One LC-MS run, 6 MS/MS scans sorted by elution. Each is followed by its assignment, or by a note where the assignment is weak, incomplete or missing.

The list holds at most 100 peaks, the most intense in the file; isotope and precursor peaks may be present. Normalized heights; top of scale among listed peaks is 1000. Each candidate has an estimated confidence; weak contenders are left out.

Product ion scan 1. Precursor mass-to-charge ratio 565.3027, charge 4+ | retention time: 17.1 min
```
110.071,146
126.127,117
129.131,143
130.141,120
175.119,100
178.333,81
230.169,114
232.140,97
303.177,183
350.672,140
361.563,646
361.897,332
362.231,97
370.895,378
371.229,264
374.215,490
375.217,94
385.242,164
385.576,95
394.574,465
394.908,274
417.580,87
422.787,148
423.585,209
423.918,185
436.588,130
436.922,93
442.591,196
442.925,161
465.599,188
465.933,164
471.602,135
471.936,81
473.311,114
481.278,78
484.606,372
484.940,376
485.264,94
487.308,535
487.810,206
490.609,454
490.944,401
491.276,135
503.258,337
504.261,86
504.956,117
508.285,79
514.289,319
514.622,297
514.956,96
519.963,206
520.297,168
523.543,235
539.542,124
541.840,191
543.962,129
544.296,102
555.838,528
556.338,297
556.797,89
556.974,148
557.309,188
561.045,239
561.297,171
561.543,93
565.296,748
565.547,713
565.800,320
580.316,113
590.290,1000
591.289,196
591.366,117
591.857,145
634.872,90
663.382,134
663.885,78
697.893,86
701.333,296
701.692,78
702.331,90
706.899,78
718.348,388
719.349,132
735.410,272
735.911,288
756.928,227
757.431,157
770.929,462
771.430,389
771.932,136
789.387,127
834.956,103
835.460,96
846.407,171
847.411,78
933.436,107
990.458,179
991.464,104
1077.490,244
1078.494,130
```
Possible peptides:
  K(+229.16)EK(+229.16)EHASGSGAQSEAAGR [70%]
  (+229.16)-KEK(+229.16)EHASGSGAQSEAAGR [25%]
The site of the modification is ambiguous.
Precursor neutral mass: 2257.182 Da
Labelled peaks for the leading candidate:
| m/z | ion |
|---|---|
| 175.119 | y1 |
| 232.140 | y2 |
| 303.177 | y3 |
| 374.215 | y4 |
| 503.258 | y5 |
| 590.290 | y6 |
| 718.348 | y7 |
| 789.387 | y8 |
| 846.407 | y9 |
| 933.436 | y10 |
| 990.458 | y11 |
| 1077.490 | y12 |
| 487.308 | b2 |
| 422.787 | b3(2+) |
| 555.838 | b5(2+) |
| 370.895 | b5(3+) |
| 394.574 | b6(3+) |
| 634.872 | b7(2+) |
| 423.585 | b7(3+) |
| 663.382 | b8(2+) |
| 442.591 | b8(3+) |
| 706.899 | b9(2+) |
| 471.602 | b9(3+) |
| 735.410 | b10(2+) |
| 490.609 | b10(3+) |
| 770.929 | b11(2+) |
| 514.289 | b11(3+) |
| 834.956 | b12(2+) |
| 556.974 | b12(3+) |
| 350.672 | y7-H2O(2+) |
| 697.893 | b9-H2O(2+) |
| 561.045 | precursor-NH3(4+) |
| 110.071 | immonium H |
| 230.169 | whole tag |
| 126.127 | reporter |
| 129.131 | reporter |
| 130.141 | reporter |
| 371.229 | b5(3+) iso1 |
| 375.217 | y4 iso1 |
| 394.908 | b6(3+) iso1 |
| 423.918 | b7(3+) iso1 |
| 442.925 | b8(3+) iso1 |
| 471.936 | b9(3+) iso1 |
| 490.944 | b10(3+) iso1 |
| 491.276 | b10(3+) iso2 |
| 504.261 | y5 iso1 |
| 514.622 | b11(3+) iso1 |
| 514.956 | b11(3+) iso2 |
| 556.338 | b5(2+) iso1 |
| 557.309 | b12(3+) iso1 |
| 561.297 | precursor-NH3(4+) iso1 |
| 561.543 | precursor-NH3(4+) iso2 |
| 591.289 | y6 iso1 |
| 663.885 | b8(2+) iso1 |
| 719.349 | y7 iso1 |
| 735.911 | b10(2+) iso1 |
| 771.430 | b11(2+) iso1 |
| 771.932 | b11(2+) iso2 |
| 835.460 | b12(2+) iso1 |
| 847.411 | y9 iso1 |
| 991.464 | y11 iso1 |
| 1078.494 | y12 iso1 |

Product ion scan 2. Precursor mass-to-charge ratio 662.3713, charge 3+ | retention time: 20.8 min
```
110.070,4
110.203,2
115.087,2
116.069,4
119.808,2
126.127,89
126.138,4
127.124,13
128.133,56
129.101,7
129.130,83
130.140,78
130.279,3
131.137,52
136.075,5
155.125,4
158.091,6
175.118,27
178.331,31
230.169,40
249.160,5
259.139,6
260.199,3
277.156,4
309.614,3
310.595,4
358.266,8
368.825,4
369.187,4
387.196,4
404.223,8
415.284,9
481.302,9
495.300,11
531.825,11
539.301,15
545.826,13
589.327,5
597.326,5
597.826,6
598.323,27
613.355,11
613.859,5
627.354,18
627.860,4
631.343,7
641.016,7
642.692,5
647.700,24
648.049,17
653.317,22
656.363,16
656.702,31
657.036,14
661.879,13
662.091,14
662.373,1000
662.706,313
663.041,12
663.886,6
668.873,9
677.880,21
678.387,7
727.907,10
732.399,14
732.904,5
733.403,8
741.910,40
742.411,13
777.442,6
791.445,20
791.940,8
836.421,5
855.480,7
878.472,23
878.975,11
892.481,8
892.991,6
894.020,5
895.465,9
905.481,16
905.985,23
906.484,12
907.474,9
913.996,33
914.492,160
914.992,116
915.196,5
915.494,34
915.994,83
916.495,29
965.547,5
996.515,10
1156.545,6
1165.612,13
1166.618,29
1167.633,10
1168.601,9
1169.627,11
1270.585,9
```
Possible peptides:
  (+229.16)-KK(+229.16)NC(+57.02)TYTQVQTR [95%]
Backbone bonds with an ion: 11 of 11
Precursor neutral mass: 1984.092 Da
Labelled peaks:
| m/z | ion |
|---|---|
| 175.118 | y1 |
| 404.223 | y3 |
| 631.343 | y5 |
| 732.399 | y6 |
| 895.465 | y7 |
| 996.515 | y8 |
| 1156.545 | y9 |
| 1270.585 | y10 |
| 358.266 | b1 |
| 415.284 | b3(2+) |
| 495.300 | b4(2+) |
| 545.826 | b5(2+) |
| 627.354 | b6(2+) |
| 677.880 | b7(2+) |
| 741.910 | b8(2+) |
| 791.445 | b9(2+) |
| 855.480 | b10(2+) |
| 905.985 | b11(2+) |
| 158.091 | y1-NH3 |
| 259.139 | y2-NH3 |
| 387.196 | y3-NH3 |
| 668.873 | b7-H2O(2+) |
| 656.363 | precursor-H2O(3+) |
| 656.702 | precursor-NH3(3+) |
| 662.373 | precursor(3+) |
| 136.075 | immonium Y |
| 230.169 | whole tag |
| 126.127 | reporter |
| 127.124 | reporter |
| 128.133 | reporter |
| 129.130 | reporter |
| 130.140 | reporter |
| 131.137 | reporter |
| 627.860 | b6(2+) iso1 |
| 657.036 | precursor-NH3(3+) iso1 |
| 662.706 | precursor(3+) iso1 |
| 663.041 | precursor(3+) iso2 |
| 678.387 | b7(2+) iso1 |
| 733.403 | y6 iso1 |
| 742.411 | b8(2+) iso1 |
| 791.940 | b9(2+) iso1 |
| 906.484 | b11(2+) iso1 |

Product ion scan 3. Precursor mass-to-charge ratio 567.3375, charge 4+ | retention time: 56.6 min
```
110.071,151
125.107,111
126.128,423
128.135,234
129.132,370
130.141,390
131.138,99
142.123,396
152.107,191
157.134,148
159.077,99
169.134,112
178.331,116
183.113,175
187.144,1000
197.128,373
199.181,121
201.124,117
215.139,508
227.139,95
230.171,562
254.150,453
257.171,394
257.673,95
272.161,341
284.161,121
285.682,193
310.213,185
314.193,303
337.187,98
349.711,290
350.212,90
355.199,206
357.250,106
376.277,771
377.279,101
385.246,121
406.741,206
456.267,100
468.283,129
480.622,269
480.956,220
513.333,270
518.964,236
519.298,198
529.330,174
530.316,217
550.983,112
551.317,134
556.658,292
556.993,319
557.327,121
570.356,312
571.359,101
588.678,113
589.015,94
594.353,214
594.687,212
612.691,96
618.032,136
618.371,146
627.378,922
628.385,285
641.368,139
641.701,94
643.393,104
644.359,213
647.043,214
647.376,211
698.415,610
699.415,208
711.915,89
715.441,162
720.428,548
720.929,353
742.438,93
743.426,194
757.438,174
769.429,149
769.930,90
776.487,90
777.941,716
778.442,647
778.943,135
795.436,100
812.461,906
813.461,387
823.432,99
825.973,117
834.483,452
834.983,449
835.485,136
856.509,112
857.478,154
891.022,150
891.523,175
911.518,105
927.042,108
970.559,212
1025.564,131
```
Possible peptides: no reliable match
Precursor neutral mass: 2265.321 Da

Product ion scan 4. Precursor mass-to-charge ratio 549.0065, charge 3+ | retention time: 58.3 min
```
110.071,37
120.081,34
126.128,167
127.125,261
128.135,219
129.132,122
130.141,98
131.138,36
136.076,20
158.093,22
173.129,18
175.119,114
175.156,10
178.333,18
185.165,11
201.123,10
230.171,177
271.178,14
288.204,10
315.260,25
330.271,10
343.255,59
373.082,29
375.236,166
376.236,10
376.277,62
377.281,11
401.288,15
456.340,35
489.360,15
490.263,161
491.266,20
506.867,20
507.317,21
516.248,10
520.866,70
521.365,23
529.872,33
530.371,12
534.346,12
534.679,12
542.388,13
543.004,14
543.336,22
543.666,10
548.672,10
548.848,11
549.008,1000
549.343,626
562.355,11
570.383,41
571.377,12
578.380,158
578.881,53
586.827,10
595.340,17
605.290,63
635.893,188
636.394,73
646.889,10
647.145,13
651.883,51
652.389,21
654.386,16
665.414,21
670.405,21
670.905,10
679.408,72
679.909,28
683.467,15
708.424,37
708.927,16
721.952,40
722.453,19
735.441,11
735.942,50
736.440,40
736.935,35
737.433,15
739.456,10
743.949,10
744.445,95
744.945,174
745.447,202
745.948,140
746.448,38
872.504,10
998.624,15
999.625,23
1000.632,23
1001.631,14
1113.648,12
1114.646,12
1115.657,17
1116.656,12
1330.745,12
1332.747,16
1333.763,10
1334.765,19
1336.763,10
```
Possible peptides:
  (+229.16)-LLNLK(+229.16)N(+0.98)DSLR [99%]
Backbone bonds with an ion: 9 of 9
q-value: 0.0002
Precursor neutral mass: 1643.998 Da
Labelled peaks:
| m/z | ion |
|---|---|
| 175.119 | y1 |
| 288.204 | y2 |
| 375.236 | y3 |
| 490.263 | y4 |
| 605.290 | y5 |
| 595.340 | y8(2+) |
| 651.883 | y9(2+) |
| 343.255 | b1 |
| 456.340 | b2 |
| 570.383 | b3 |
| 683.467 | b4 |
| 520.866 | b5(2+) |
| 578.380 | b6(2+) |
| 635.893 | b7(2+) |
| 679.408 | b8(2+) |
| 158.093 | y1-NH3 |
| 271.178 | y2-NH3 |
| 586.827 | y8-NH3(2+) |
| 670.405 | b8-H2O(2+) |
| 315.260 | a1 |
| 542.388 | a3 |
| 543.004 | precursor-H2O(3+) |
| 543.336 | precursor-NH3(3+) |
| 549.008 | precursor(3+) |
| 173.129 | int(SL-CO) |
| 201.123 | int(SL) |
| 230.171 | whole tag |
| 126.128 | reporter |
| 127.125 | reporter |
| 128.135 | reporter |
| 129.132 | reporter |
| 130.141 | reporter |
| 131.138 | reporter |
| 376.236 | y3 iso1 |
| 491.266 | y4 iso1 |
| 521.365 | b5(2+) iso1 |
| 543.666 | precursor-NH3(3+) iso1 |
| 549.343 | precursor(3+) iso1 |
| 578.881 | b6(2+) iso1 |
| 636.394 | b7(2+) iso1 |
| 652.389 | y9(2+) iso1 |
| 670.905 | b8-H2O(2+) iso1 |
| 679.909 | b8(2+) iso1 |

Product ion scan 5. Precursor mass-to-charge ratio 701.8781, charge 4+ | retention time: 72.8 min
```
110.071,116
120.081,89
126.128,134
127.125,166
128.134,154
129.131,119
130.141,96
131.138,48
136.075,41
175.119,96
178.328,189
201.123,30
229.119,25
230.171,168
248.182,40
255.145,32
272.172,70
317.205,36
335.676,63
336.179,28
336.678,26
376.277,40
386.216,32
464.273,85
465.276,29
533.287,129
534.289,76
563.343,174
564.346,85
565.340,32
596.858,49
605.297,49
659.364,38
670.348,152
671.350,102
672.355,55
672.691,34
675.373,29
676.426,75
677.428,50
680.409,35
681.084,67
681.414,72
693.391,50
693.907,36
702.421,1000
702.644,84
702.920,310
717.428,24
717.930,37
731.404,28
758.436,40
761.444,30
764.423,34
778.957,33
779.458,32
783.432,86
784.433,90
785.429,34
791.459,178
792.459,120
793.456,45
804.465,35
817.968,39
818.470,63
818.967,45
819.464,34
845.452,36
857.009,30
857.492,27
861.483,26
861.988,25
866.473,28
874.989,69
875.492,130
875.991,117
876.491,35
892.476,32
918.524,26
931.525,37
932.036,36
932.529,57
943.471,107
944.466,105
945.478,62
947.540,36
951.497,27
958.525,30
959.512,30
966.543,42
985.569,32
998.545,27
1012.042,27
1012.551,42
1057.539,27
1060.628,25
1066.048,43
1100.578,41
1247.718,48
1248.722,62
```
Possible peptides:
  (+229.16)-SFVLN(+0.98)LGK(+229.16)DSNNLC(+57.02)LHFNPR [95%]
Backbone bonds with an ion: 15 of 19
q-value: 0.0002
Precursor neutral mass: 2803.483 Da
Labelled peaks:
| m/z | ion |
|---|---|
| 175.119 | y1 |
| 272.172 | y2 |
| 386.216 | y3 |
| 533.287 | y4 |
| 670.348 | y5 |
| 335.676 | y5(2+) |
| 783.432 | y6 |
| 943.471 | y7 |
| 317.205 | b1 |
| 464.273 | b2 |
| 563.343 | b3 |
| 676.426 | b4 |
| 791.459 | b5 |
| 717.428 | b9(2+) |
| 817.968 | b11(2+) |
| 874.989 | b12(2+) |
| 931.525 | b13(2+) |
| 255.145 | y2-NH3 |
| 866.473 | b12-NH3(2+) |
| 110.071 | immonium H |
| 120.081 | immonium F |
| 230.171 | whole tag |
| 126.128 | reporter |
| 127.125 | reporter |
| 128.134 | reporter |
| 129.131 | reporter |
| 130.141 | reporter |
| 131.138 | reporter |
| 336.179 | y5(2+) iso1 |
| 465.276 | b2 iso1 |
| 534.289 | y4 iso1 |
| 564.346 | b3 iso1 |
| 671.350 | y5 iso1 |
| 672.355 | y5 iso2 |
| 677.428 | b4 iso1 |
| 717.930 | b9(2+) iso1 |
| 792.459 | b5 iso1 |
| 793.456 | b5 iso2 |
| 818.470 | b11(2+) iso1 |
| 818.967 | b11(2+) iso2 |
| 819.464 | b11(2+) iso3 |
| 875.492 | b12(2+) iso1 |
| 875.991 | b12(2+) iso2 |
| 876.491 | b12(2+) iso3 |
| 944.466 | y7 iso1 |
| 945.478 | y7 iso2 |

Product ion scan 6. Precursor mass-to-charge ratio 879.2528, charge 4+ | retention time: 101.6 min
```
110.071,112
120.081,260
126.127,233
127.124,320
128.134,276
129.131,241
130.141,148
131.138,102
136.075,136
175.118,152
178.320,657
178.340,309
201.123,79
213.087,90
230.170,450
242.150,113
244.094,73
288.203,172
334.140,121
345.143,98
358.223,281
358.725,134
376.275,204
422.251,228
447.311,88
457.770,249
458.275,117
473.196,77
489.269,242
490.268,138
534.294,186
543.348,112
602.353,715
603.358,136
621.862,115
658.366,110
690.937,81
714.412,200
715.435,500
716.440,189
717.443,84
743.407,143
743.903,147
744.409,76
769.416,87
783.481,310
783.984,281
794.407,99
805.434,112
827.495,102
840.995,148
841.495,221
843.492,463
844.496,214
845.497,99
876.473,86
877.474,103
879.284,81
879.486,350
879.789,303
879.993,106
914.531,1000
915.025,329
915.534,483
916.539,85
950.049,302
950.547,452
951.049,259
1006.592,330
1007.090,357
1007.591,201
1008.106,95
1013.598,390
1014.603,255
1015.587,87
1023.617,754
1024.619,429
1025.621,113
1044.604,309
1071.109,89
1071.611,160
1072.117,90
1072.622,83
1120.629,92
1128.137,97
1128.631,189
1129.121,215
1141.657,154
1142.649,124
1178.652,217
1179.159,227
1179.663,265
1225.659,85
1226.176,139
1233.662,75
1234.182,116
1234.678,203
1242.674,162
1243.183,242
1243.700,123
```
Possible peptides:
  (+229.16)-MQILQAVQTNELAFDNAK(+229.16)P(+15.99)VISPLELR as its M+1 isotope [90%]
Backbone bonds with an ion: 11 of 26
Precursor neutral mass: 3512.982 Da (M+1 peak)
Labelled peaks:
| m/z | ion |
|---|---|
| 175.118 | y1 |
| 288.203 | y2 |
| 714.412 | y6 |
| 827.495 | y7 |
| 489.269 | b2 |
| 602.353 | b3 |
| 715.435 | b4 |
| 843.492 | b5 |
| 914.531 | b6 |
| 1013.598 | b7 |
| 1141.657 | b8 |
| 334.140 | int(AFD) |
| 473.196 | int(QTNE) |
| 543.348 | int(NAK(+229.16)) |
| 658.366 | int(DNAK(+229.16)) |
| 120.081 | immonium F |
| 230.170 | whole tag |
| 126.127 | reporter |
| 127.124 | reporter |
| 128.134 | reporter |
| 129.131 | reporter |
| 130.141 | reporter |
| 131.138 | reporter |
| 490.268 | b2 iso1 |
| 603.358 | b3 iso1 |
| 716.440 | b4 iso1 |
| 717.443 | b4 iso2 |
| 844.496 | b5 iso1 |
| 845.497 | b5 iso2 |
| 915.534 | b6 iso1 |
| 916.539 | b6 iso2 |
| 1014.603 | b7 iso1 |

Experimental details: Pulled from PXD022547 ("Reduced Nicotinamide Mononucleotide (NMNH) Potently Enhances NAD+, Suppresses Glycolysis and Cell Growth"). The sample derives from Homo sapiens. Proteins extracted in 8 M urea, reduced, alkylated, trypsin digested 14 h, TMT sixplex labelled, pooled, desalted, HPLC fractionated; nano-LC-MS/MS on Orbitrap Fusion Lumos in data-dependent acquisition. Enzyme: trypsin. How were the spectra acquired? On Orbitrap Fusion Lumos, using HCD.